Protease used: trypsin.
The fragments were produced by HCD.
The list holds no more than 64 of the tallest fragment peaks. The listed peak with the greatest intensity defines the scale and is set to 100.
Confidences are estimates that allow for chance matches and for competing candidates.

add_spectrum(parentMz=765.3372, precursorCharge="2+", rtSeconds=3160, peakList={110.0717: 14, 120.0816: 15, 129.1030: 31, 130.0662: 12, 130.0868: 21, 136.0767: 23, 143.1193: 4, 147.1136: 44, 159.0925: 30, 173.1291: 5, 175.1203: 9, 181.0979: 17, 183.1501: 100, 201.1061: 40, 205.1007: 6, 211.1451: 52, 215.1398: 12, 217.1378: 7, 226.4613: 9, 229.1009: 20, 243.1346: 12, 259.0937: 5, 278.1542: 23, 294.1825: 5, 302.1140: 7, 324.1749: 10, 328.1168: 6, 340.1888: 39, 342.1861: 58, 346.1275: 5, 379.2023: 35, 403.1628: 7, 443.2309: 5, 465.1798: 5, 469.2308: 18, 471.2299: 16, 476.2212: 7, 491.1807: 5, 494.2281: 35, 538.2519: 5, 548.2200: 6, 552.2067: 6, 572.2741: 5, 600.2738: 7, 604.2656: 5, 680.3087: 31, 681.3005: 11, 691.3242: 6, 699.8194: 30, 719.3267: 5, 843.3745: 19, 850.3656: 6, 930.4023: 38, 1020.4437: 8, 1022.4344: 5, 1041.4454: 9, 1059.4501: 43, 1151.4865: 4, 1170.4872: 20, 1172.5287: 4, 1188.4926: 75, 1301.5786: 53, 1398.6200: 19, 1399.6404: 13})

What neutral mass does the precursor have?
Evaluating 2 × (m/z − 1.00728) gives 1528.660 Da.

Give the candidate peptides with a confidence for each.
MPLEESYWDTMK (confident, 99%)

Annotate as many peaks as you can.
129.1030,y1-H2O
130.0868,y1-NH3
136.0767,immonium Y
147.1136,y1
159.0925,immonium W
183.1501,PL-CO internal
201.1061,a2
211.1451,PL internal
215.1398,LE-CO internal
229.1009,b2
243.1346,LE internal
259.0937,EE internal
278.1542,y2
302.1140,WD internal
324.1749,b3-H2O
328.1168,EES-H2O internal
340.1888,PLE internal
342.1861,b3
346.1275,EES internal
379.2023,y3
403.1628,WDT internal
443.2309,a4
465.1798,YWD internal
469.2308,PLEE internal
471.2299,b4
476.2212,y4-H2O
494.2281,y4
572.2741,a5
600.2738,b5
680.3087,y5
699.8194,y11++
719.3267,PLEESY internal
843.3745,y6
850.3656,b7
930.4023,y7
1041.4454,y8-H2O
1059.4501,y8
1151.4865,b9
1170.4872,y9-H2O
1188.4926,y9
1301.5786,y10
1398.6200,y11

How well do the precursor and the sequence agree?
The m/z calculates to 765.3362, so the error is +1.3 ppm.

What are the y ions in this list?
y1, y2, y3, y4, y5, y6, y7, y8, y9, y10 and y11.